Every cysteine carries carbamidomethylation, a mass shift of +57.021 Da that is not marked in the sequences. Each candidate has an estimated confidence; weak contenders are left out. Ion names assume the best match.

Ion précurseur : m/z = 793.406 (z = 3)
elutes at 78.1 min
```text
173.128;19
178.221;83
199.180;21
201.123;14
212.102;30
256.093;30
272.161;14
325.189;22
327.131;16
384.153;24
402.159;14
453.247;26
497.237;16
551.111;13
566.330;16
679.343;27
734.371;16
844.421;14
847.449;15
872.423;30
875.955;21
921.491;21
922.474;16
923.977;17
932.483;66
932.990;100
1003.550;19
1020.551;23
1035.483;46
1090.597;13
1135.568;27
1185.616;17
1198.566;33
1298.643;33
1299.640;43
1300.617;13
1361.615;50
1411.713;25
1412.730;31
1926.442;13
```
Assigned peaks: y6 (679.343), y7 (921.491), y8 (1020.551), y9 (1135.568), y10 (1298.643), y11 (1411.713), y15(2+) (932.483), b5 (402.159), y15-NH3(2+) (923.977), b3-H2O (256.093), b4-H2O (327.131), b5-H2O (384.153), b6-H2O (497.237), int IPN (325.189), int PNLQ (453.247), int PNLQL (566.330), y15(2+)+i (932.990), y10+i (1299.640)
Top candidate: DGTAGIPNLQLYDVK(+114.04)TGTCLK, probable
Elemental formula: C102H168N28O35S; Backbone bonds with an ion: 8 of 20; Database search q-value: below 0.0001; Precursor neutral mass: 2377.196 Da; Order not shown by the fragments: D1-G5, P7-Q10, T16-K21

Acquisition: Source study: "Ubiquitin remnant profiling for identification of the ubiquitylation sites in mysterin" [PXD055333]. The sample was obtained from Homo sapiens. Conditions of this sample: strain: HEK293T; material: cells; genotype: mysterin ATPase mutant (K2426A/K2775A) overexpression; extract: K-ε-GG ubiquitin remnant peptide enrichment. Cleavage enzyme: trypsin. The measurements used Orbitrap Fusion Lumos as the mass spectrometer and HCD for fragmentation.